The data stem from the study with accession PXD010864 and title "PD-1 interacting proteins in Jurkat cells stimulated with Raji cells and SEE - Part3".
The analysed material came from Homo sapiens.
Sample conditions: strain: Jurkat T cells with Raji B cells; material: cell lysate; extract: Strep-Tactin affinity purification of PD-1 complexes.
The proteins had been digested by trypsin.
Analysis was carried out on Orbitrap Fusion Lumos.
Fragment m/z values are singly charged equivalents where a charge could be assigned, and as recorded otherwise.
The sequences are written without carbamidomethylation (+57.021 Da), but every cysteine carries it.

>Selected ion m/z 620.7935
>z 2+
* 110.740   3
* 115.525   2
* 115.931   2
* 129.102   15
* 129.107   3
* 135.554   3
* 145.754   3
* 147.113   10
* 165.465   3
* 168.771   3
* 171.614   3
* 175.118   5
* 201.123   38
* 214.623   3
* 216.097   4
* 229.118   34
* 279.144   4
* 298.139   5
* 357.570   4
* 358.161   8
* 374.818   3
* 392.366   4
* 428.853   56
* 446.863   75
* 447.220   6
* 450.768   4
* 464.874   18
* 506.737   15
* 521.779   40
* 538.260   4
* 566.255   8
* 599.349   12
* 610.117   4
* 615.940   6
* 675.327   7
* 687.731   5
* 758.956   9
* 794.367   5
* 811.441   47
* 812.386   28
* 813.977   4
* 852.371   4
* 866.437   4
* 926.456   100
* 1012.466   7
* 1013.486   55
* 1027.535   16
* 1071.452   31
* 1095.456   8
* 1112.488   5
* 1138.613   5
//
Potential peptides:
1. DLEAHIDS[+27.9949]ANK (prob. 85%)
Modifications: formylation on S8
Intensity explained: 25%
Backbone bonds with an ion: 6 of 10
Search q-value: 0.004
Taxon: Homo sapiens
Residues whose order the peaks leave open: D1-L2, I6-D7, S8-N10
Annotation:
147.113	y1+
447.220	y4+
675.327	y6+
812.386	y7+
1012.466	y9+
506.737	y9++
229.118	b2+
358.161	b3+
566.255	b5+
794.367	b7+
129.102	y1-H2O+
201.123	a2+
538.260	a5+